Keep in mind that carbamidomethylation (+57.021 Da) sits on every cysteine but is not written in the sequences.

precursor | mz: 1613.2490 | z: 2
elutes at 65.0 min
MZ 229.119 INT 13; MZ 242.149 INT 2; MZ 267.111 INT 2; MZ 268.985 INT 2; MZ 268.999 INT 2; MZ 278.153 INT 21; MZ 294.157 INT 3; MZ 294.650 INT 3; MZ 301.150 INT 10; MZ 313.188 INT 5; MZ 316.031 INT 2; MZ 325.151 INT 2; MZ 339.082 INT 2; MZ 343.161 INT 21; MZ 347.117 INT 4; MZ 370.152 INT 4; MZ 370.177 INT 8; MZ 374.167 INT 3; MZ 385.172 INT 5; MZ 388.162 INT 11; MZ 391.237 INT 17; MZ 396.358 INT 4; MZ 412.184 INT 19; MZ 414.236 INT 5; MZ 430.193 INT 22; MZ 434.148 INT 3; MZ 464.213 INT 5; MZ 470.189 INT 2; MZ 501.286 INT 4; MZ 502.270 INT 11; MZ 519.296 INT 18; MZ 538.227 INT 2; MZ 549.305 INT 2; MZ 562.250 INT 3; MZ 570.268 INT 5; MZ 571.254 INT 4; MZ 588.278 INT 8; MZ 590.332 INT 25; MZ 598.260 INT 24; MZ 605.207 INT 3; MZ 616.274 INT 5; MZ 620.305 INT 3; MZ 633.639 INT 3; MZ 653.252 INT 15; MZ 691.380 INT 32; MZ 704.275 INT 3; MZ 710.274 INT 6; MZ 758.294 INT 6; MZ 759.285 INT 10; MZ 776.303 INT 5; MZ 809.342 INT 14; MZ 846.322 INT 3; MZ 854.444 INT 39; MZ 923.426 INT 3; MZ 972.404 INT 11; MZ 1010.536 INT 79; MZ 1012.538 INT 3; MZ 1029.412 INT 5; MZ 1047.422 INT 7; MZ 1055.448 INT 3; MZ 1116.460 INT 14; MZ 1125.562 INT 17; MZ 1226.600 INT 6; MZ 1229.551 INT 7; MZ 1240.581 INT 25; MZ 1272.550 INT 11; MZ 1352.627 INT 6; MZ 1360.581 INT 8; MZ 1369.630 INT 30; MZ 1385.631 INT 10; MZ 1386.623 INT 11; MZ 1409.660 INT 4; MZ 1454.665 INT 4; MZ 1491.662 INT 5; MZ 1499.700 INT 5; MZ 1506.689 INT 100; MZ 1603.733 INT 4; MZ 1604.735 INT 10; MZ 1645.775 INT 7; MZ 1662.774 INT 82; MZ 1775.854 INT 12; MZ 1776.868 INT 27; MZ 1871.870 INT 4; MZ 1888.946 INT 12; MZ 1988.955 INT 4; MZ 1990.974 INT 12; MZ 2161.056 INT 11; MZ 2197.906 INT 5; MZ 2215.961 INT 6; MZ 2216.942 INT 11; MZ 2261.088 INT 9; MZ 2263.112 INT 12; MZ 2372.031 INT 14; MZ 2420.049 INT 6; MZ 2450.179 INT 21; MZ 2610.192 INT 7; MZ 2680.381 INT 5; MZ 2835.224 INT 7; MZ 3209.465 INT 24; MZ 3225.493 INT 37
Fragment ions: 278.153 = y2+, 391.237 = y3+, 519.296 = y4+, 590.332 = y5+, 691.380 = y6+, 854.444 = y7+, 1010.536 = y9+, 1125.562 = y10+, 1240.581 = y11+, 1369.630 = y12+, 1506.689 = y13+, 1662.774 = y15+, 1775.854 = y16+, 1888.946 = y17+, 2161.056 = y20+, 2450.179 = y23+, 229.119 = b2+, 343.161 = b3+, 430.193 = b4+, 616.274 = b5+, 776.303 = b6+, 2215.961 = b20+, 2372.031 = b22+, 501.286 = y4-H2O+, 502.270 = y4-NH3+, 325.151 = b3-H2O+, 412.184 = b4-H2O+, 598.260 = b5-H2O+, 758.294 = b6-H2O+, 1047.422 = b9-H2O+, 588.278 = a5+, 1604.735 = parent-NH3++, 3225.493 = parent+, 242.149 = internal QI, 267.111 = internal HE, 294.157 = internal GVH, 301.150 = internal TAQ, 313.188 = internal AQI, 347.117 = internal WC, 370.152 = internal NSW-H2O, 374.167 = internal TTGN, 388.162 = internal NSW, 414.236 = internal TAQI, 434.148 = internal SWC, 464.213 = internal YTAQ
Leading candidate: DINSWCSTTGNTLIGVHEDS(fo)GVYTAQIMK
Chance of being right: 0.90
Other candidates: nothing close
Chemical formula: C137H213N37O49S2; Monoisotopic mass: 3224.4754 Da; Error: +2.5 ppm; Explained intensity: 69%; Bonds covered: 20 of 28; Protein: Pyridine nucleotide-disulfide oxidoreductase (FUT82_17000, A0A0B7GSM5); Precursor neutral mass: 3224.483 Da

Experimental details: Experimental condition: organism: Treponema phagedenis; material: cell pellet. The proteins were cleaved with trypsin. The instrument in this experiment was Q Exactive.